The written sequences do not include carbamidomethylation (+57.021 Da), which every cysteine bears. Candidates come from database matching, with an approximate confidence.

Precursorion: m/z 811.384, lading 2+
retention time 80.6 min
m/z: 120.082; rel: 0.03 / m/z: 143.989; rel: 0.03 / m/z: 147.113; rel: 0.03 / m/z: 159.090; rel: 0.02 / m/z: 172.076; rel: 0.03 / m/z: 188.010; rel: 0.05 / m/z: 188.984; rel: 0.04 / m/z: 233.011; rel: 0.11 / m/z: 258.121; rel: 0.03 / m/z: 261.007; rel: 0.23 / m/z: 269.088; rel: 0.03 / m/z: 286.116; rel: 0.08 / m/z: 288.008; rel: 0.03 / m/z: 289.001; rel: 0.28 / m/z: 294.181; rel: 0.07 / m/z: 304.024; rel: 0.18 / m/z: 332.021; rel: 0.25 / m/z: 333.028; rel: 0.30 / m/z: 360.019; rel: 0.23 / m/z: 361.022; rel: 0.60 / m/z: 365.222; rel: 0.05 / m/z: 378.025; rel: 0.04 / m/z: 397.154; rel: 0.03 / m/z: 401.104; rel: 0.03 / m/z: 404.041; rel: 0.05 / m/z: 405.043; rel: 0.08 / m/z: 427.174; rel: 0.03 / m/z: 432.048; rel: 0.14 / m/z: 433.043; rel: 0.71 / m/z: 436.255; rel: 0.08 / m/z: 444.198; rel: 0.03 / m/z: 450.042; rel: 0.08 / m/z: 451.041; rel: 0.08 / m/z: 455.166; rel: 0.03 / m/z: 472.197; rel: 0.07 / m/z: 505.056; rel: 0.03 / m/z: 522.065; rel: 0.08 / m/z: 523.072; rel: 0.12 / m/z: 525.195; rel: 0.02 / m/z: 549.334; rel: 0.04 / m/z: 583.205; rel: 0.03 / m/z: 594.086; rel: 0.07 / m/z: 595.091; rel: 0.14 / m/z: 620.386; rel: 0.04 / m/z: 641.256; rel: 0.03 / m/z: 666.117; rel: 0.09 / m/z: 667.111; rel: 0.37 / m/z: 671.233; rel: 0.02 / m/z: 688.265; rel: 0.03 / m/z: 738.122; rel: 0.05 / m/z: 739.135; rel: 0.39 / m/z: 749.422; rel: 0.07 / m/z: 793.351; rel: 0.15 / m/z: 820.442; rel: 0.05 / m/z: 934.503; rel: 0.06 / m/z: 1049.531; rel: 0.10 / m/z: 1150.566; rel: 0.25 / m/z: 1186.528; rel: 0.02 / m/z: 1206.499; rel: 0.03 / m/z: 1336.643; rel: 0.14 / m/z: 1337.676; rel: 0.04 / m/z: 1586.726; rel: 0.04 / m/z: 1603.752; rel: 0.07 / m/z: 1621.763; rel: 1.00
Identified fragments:
| m/z | ion |
|---|---|
| 147.113 | y1 |
| 294.181 | y2 |
| 365.222 | y3 |
| 436.255 | y4 |
| 549.334 | y5 |
| 620.386 | y6 |
| 749.422 | y7 |
| 820.442 | y8 |
| 934.503 | y9 |
| 1049.531 | y10 |
| 1150.566 | y11 |
| 1336.643 | y12 |
| 286.116 | b3 |
| 472.197 | b4 |
| 688.265 | b6 |
| 1186.528 | b11 |
| 269.088 | b3-17 |
| 455.166 | b4-17 |
| 671.233 | b6-17 |
| 258.121 | a3 |
| 444.198 | a4 |
| 1621.763 | parent |
| 120.082 | imm F |
| 159.090 | imm W |
Hits:
#1 NGNWTDNAEALAAFK [99%]
Modified residues: none; Formula: C71H104N20O24; Explained intensity: 31%; Backbone bonds with an ion: 12 of 14; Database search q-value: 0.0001; Measured neutral mass: 1620.753 Da; Residues whose order the peaks leave open: N1-N3

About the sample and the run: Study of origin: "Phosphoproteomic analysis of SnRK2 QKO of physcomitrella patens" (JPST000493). Recorded for this sample: organism: Physcomitrella patens. Enzyme used for proteolysis: trypsin. Recorded on TripleTOF 5600.